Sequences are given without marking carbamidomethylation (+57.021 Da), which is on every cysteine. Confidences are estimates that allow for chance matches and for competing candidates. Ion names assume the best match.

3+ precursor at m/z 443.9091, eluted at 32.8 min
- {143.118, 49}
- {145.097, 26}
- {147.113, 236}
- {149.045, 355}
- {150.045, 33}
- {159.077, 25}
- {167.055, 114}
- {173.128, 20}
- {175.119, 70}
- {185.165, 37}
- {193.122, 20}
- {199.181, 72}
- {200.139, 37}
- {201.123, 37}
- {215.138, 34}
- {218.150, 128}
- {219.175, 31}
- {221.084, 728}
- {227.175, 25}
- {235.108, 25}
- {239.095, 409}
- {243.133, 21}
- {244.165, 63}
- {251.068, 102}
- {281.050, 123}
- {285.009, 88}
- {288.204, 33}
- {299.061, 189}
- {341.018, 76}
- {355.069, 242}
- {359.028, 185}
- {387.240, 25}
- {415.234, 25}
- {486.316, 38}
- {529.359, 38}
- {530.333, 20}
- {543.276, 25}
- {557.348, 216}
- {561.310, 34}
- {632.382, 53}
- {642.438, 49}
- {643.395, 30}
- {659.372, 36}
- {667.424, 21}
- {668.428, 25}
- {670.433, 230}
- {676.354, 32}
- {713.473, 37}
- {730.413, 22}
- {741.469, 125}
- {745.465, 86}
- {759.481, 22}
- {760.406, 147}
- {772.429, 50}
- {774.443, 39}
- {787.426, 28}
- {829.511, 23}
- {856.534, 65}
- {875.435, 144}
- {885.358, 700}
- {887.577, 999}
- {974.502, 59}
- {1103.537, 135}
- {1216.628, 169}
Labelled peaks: y(1) 175.12; a(2) 199.18; b(2) 227.18; y(4)-NH3 415.23; y(10)-H2O²⁺ 543.28; y(7) 760.41; y(8) 875.44; y(9) 974.50; y(10) 1103.54; y(11) 1216.63
Sequence: ILEVN(deam)GRDVTGR [45%]; alternatively another sequence or form [55%]
Neutral mass: 1328.705 Da

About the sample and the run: The specimen is from Homo sapiens. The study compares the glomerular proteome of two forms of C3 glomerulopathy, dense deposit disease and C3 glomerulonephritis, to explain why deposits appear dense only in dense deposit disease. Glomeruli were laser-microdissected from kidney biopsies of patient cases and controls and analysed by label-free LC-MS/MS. Enzyme: trypsin.